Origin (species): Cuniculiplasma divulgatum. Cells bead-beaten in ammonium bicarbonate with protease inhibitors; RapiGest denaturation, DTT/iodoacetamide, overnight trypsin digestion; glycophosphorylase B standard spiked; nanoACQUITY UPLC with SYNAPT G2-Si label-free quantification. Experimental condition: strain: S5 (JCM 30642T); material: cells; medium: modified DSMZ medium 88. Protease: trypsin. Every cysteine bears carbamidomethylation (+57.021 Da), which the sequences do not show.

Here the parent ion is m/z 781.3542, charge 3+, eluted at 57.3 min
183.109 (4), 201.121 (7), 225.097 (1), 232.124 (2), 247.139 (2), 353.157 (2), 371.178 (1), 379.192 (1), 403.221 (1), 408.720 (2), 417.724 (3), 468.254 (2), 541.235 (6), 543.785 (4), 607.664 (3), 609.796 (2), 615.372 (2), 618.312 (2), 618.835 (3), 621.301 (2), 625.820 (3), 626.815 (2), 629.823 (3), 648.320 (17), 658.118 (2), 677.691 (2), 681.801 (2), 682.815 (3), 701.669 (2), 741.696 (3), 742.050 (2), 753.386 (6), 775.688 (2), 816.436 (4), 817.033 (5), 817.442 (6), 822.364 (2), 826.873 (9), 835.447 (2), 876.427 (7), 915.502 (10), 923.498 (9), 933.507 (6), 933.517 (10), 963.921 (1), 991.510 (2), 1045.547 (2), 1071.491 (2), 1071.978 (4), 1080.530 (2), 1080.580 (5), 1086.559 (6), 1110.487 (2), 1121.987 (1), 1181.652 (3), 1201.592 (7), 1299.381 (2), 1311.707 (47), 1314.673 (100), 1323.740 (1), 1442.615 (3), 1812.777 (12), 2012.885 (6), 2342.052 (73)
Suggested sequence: VTESLCPICVDDEKFDQMR
Chance of being right: 0.90
PTMs: only the fixed ones
Elemental formula: C97H156N26O35S3
Precursor mass error: +0.8 ppm
Matched intensity: 26%
Backbone bonds with an ion: 6 of 18
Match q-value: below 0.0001
Protein match: Molybdenum cofactor biosynthesis protein A (CPM_1325, A0A1N5VD32)
Position in protein: 50-68
Protein's organism: Cuniculiplasma divulgatum
Observed mass: 2341.041 Da
Order not shown by the fragments: S4-L5, P7-I8, C9-R19
Peak identities:
- 2342.052: parent
- 1812.777: y14
- 826.873: y13^2
- 201.121: b2
- 2012.885: y16
- 183.109: b2-H2O
- 1442.615: y11
- 775.688: parent-NH3^3
- 1121.987: y18^2